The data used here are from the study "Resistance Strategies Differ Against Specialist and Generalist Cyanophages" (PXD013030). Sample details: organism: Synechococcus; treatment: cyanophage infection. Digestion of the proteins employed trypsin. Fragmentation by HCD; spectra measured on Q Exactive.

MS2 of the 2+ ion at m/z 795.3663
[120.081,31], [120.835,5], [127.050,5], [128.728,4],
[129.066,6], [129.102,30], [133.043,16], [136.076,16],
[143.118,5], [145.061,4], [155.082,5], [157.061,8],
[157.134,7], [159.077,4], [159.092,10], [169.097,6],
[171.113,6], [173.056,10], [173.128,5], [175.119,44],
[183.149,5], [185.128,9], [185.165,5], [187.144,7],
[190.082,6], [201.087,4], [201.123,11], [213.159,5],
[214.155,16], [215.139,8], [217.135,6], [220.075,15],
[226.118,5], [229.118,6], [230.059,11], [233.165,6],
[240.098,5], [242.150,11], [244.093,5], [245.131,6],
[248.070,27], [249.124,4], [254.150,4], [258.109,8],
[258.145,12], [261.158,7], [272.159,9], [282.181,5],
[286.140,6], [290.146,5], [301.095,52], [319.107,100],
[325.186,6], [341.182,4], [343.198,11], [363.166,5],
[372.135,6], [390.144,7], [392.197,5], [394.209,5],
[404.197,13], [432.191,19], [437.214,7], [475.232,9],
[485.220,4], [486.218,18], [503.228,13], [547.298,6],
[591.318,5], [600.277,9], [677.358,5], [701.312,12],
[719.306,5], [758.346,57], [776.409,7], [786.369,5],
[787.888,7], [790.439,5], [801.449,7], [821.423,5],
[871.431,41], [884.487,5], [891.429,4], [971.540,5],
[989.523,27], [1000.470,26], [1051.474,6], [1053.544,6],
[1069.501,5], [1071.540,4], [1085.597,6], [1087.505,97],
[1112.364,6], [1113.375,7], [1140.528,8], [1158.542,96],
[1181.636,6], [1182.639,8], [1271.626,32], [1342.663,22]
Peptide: C[+57.0215]SALASEIGTYFDR
Confidence: high
Alternatives: none in contention
Modifications: carbamidomethylation on C1; Elemental formula: C68H104N18O24S; Theoretical neutral mass: 1588.7192 Da; Precursor error: -0.7 ppm; Matched intensity: 64%; Backbone bonds with an ion: 11 of 13; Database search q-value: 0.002
What each peak is: 175.12 is y1, 290.15 is y2, 437.21 is y3, 600.28 is y4, 758.35 is y6, 871.43 is y7, 1000.47 is y8, 1087.51 is y9, 1158.54 is y10, 1271.63 is y11, 1342.66 is y12, 248.07 is b2, 319.11 is b3, 432.19 is b4, 503.23 is b5, 719.31 is b7, 1069.50 is y9-H2O, 1140.53 is y10-H2O, 230.06 is b2-H2O, 301.10 is b3-H2O, 485.22 is b5-H2O, 133.04 is a1, 220.08 is a2, 404.20 is a4, 475.23 is a5, 143.12 is IG-CO internal, 157.13 is AL-CO internal, 159.08 is SA internal, 171.11 is IG internal, 185.13 is AL internal, 254.15 is SAL-H2O internal, 272.16 is SAL internal, 343.20 is SALA internal, 120.08 is imm. F, 136.08 is imm. Y